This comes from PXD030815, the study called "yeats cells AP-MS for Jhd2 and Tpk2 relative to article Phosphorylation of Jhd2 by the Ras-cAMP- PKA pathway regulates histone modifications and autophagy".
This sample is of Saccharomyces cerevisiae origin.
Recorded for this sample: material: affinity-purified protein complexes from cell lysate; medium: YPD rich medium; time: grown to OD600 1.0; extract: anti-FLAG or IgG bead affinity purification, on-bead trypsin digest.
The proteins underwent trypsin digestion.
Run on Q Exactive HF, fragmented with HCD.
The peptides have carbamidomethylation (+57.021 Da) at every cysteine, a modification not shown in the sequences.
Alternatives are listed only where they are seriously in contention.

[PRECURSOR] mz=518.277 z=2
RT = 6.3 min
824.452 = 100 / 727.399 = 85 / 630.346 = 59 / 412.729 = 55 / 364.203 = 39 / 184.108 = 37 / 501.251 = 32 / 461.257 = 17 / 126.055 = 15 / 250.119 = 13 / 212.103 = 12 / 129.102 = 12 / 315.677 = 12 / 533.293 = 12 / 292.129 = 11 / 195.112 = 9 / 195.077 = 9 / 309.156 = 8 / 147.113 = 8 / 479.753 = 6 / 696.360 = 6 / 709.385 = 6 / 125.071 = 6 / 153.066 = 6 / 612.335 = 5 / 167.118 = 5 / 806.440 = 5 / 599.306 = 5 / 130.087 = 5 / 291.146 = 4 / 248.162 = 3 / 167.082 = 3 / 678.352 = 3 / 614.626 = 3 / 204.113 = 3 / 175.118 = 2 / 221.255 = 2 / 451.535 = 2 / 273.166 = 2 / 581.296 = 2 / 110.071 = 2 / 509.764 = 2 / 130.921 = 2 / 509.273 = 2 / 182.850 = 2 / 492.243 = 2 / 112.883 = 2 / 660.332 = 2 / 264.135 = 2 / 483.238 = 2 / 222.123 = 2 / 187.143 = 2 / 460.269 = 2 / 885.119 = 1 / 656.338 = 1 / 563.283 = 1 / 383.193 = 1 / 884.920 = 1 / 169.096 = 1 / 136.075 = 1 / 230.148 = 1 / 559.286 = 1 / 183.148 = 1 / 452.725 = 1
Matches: {"NPPPPPSTTK": "99%"}
Mods: none; Formula: C46H74N12O15; Calculated mass: 1034.5397 Da; Share of listed intensity explained: 79%; Backbone bonds with an ion: 7 of 9; Protein: Sphingolipid long chain base-responsive protein PIL1 (PIL1, P53252); Protein positions: 20-29; Organism: Saccharomyces cerevisiae; Order taken from the database: P6-T8
Peak assignments: 824.45: y8 | 727.40: y7 | 630.35: y6 | 412.73: y8(2+) | 364.20: y7(2+) | 184.11: a2 | 461.26: y9(2+) | 212.10: b2 | 129.10: y1-18 | 315.68: y6(2+) | 533.29: y5 | 292.13: b3-17 | 195.11: PP internal | 195.08: b2-17 | 309.16: b3 | 147.11: y1 | 709.39: y7-18 | 612.34: y6-18 | 167.12: PP-28 internal | 806.44: y8-18 | 130.09: y1-17 | 291.15: b3-18 | 248.16: y2 | 581.30: PPPSTT internal | 509.76: parent-17(2+) | 509.27: parent-18(2+) | 383.19: PPST internal | 230.15: y2-18